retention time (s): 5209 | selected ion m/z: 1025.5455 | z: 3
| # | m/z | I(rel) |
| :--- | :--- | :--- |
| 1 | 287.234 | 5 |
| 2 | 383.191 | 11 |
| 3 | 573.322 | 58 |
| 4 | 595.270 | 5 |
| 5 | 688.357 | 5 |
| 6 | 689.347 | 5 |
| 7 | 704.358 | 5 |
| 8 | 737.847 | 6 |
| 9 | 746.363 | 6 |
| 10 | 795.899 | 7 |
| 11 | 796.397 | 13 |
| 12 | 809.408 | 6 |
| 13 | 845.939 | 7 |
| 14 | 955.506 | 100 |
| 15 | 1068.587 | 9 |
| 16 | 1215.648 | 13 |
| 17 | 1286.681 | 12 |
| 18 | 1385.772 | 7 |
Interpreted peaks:
- PGID internal, 383.191
- y5+, 573.322
- PGIDPD internal, 595.270
- y6+, 688.357
- b15-NH3++, 737.847
- b15++, 746.363
- b16++, 795.899
- b16++ isotope, 796.397
- y9+, 955.506
- y10+, 1068.587
- y11+, 1215.648
- y12+, 1286.681
- y13+, 1385.772
Matches:
1. GHFPPVNIGVSDEAAVVVAFIPGIDPDTLK	90%
Chemical formula: C142H220N34O42
Error: +0.7 ppm
Cleavages seen: 9 of 29
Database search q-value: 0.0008
Order not shown by the fragments: G1-A15, P22-I24, P26-K30

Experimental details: Organisms in this study: Pseudomonas aeruginosa and Achromobacter xylosoxidans. The proteins underwent trypsin digestion. The instrument in this experiment was Q Exactive HF.